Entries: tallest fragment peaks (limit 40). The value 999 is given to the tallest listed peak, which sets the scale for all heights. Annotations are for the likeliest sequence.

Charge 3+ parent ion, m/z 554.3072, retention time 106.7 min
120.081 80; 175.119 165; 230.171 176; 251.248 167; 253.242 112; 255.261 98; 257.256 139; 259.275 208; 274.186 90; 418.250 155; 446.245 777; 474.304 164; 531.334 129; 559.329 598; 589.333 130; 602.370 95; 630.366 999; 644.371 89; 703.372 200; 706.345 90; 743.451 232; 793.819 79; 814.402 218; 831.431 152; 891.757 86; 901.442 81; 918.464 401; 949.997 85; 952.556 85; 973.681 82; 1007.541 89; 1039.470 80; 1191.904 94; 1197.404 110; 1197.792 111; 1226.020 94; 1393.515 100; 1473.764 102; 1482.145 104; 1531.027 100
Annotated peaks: y1 (175.119) | y2 (274.186) | y4 (474.304) | y5 (589.333) | y6 (703.372) | y7 (831.431) | y8 (918.464) | b2 (446.245) | b3 (559.329) | b4 (630.366) | b5 (743.451) | y7-NH3 (814.402) | y8-NH3 (901.442) | a2 (418.250) | a3 (531.334) | a4 (602.370) | tag ion (230.171)
Assignment: [TMT6plex]-SEIALSQNDSIVR - secure, 99%
Share of listed intensity explained: 67% | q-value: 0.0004 | From protein: Arp2/3 complex 41 kDa subunit (MGAL_10B001412, A0A8B6FA18) | Order taken from the database: S1-E2, S10-I11

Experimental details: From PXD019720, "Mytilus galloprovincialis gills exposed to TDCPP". The sample was sourced from Mytilus galloprovincialis. Experimental condition: run type: fraction series; material: gills; mixed conditions: control, solvent control (acetone) and TDCPP 10 µg/L at 7 and 28 days; extract: high pH reversed-phase peptide fraction; fraction: fraction 3. Proteolysis: trypsin. The spectra were recorded on LTQ Orbitrap Elite.